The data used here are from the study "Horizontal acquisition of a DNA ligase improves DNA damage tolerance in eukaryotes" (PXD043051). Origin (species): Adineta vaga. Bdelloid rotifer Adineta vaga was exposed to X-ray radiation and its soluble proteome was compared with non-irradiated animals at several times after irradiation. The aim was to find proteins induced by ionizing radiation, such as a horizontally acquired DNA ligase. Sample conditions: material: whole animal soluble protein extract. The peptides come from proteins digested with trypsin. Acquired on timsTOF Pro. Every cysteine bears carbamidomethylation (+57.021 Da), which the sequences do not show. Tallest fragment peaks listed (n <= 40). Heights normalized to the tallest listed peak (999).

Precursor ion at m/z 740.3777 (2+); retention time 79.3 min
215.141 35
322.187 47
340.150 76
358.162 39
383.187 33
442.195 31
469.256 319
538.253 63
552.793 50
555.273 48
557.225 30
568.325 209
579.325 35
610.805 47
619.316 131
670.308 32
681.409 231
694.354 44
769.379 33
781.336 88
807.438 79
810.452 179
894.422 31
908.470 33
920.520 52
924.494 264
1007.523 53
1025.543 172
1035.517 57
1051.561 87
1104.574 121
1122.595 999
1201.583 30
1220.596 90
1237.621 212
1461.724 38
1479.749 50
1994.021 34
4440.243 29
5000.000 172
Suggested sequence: EIDPTNELVFFR, very high
PTMs: none
Molecular formula: C68H102N16O21
Calculated mass: 1478.7405 Da
Precursor mass error: +0.2 ppm
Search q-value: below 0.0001
Stretches of unproven order: E1-I2, F11-R12
Annotated peaks:
215.141 35 a(2)+
322.187 47 y(2)+
340.150 76 b(3)-H2O+
358.162 39 b(3)+
383.187 33 n/a
442.195 31 internal-PTNE
469.256 319 y(3)+
538.253 63 b(5)-H2O+
552.793 50 y(9)-H2O++
555.273 48 n/a
557.225 30 n/a
568.325 209 y(4)+
579.325 35 n/a
610.805 47 y(10)-NH3++
619.316 131 y(10)++
670.308 32 b(6)+
681.409 231 y(5)+
694.354 44 n/a
769.379 33 n/a
781.336 88 b(7)-H2O+
807.438 79 n/a
810.452 179 y(6)+
894.422 31 b(8)-H2O+
908.470 33 n/a
920.520 52 n/a
924.494 264 y(7)+
1007.523 53 y(8)-H2O+
1025.543 172 y(8)+
1035.517 57 n/a
1051.561 87 n/a
1104.574 121 n/a
1122.595 999 y(9)+
1201.583 30 n/a
1220.596 90 y(10)-NH3+
1237.621 212 y(10)+
1461.724 38 n/a
1479.749 50 prec+
1994.021 34 n/a
4440.243 29 n/a
5000.000 172 n/a